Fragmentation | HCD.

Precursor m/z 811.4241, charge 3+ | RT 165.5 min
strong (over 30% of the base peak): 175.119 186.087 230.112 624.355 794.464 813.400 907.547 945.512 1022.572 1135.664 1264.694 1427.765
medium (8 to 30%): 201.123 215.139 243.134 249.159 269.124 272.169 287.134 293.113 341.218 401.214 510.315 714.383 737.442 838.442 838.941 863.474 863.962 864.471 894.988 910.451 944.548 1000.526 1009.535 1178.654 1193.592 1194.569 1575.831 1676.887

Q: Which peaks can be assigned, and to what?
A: 794.464: y7, 1022.572: y9, 907.547: y8, 1135.664: y10, 1264.694: y11, 1427.765: y12, 186.087: b2, 230.112: TQ internal, 624.355: y5, 945.512: y16++, 175.119: y1, 838.941: y14++ isotope, 714.383: y12++, 215.139: TL internal, 894.988: y15++, 1000.526: y17-H2O++, 510.315: y4, 287.134: b3, 1009.535: y17++, 838.442: y14++, 737.442: y6, 243.134: EL internal, 269.124: b3-H2O, 293.113: YE internal

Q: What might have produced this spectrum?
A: ANTQQTLTFYELDLGLNHVVR
Match confidence: confident
Lower-ranked matches: n/a

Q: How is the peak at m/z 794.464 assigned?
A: m/z 794.464 corresponds to y7, i.e. the last 7 residues (GLNHVVR), charge 1+.

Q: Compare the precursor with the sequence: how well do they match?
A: The theoretical value, m/z 811.4238, yields a relative error of +0.4 ppm.

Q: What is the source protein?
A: Splicing factor 3B subunit 3 (SF3B3, Q15393), residues 202 to 222.